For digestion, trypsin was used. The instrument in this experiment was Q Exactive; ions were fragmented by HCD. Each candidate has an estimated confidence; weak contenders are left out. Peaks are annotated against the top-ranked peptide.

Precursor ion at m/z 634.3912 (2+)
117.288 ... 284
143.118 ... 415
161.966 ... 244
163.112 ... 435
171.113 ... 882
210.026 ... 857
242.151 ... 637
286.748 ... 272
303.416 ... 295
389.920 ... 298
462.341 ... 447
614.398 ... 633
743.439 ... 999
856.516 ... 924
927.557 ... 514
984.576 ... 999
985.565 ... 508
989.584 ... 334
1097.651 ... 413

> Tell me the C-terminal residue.
Arginine, R.

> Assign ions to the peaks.
143.118 (a2) | 171.113 (b2) | 242.151 (internal-ALG) | 614.398 (y6) | 743.439 (y7) | 856.516 (y8) | 927.557 (y9) | 984.576 (y10) | 1097.651 (y11)

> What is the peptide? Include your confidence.
VALGALELALAAR
Conf.: 0.99

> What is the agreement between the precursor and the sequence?
Since the calculated m/z is 634.3903, the error works out to +1.5 ppm.

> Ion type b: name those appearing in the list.
b2.

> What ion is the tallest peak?
m/z 743.439 is labelled y7, which refers to the last 7 residues (ELALAAR), charge 1+.